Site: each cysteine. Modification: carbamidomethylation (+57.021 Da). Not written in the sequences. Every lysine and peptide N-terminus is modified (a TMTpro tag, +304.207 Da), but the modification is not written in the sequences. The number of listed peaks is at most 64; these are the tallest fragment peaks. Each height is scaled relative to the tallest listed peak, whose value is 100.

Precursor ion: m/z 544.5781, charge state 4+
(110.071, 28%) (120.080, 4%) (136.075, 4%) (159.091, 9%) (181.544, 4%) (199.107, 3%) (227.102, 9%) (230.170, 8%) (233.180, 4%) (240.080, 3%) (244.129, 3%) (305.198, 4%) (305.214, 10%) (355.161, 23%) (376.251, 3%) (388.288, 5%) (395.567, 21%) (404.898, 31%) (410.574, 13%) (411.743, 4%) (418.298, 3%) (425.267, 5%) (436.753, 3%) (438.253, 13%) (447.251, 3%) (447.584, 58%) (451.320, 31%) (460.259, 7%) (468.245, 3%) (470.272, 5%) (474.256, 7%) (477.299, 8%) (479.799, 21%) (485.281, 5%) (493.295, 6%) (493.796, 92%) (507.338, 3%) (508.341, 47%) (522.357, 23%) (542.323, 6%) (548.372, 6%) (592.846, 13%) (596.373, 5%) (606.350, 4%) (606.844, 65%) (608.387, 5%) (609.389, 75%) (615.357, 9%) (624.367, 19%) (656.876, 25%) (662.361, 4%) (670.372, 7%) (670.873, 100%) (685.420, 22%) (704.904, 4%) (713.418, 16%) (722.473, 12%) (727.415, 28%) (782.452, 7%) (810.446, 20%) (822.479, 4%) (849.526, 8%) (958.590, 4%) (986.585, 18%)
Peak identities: y1 (451.320); y2 (508.341); y3 (609.389); y3²⁺ (305.198); y4 (722.473); b4 (849.526); b4²⁺ (425.267); b5 (986.585); b5²⁺ (493.796); b6²⁺ (542.323); b7²⁺ (606.844); b7³⁺ (404.898); b8²⁺ (670.873); b8³⁺ (447.584); b9²⁺ (727.415); b9³⁺ (485.281); b8-NH3²⁺ (662.361); a5 (958.590); PE-CO internal (199.107); PE internal (227.102); PEQ internal (355.161); PEQL internal (468.245); immonium H (110.071); immonium F (120.080); cleaved tag (305.214)
Sequence: RQLFHPEQLITGK 99%
Chemical formula: C87[13C]14H165N23[15N]4O25; Matched intensity: 66%; Bonds covered: 9 of 12; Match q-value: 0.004; Neutral mass: 2174.283 Da; Order not shown by the fragments: R1-F4

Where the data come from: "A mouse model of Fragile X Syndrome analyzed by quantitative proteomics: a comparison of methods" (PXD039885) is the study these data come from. Material from Mus musculus was analysed. The digest was prepared with trypsin. Peptides were fragmented with HCD and the spectra were recorded on Orbitrap Eclipse.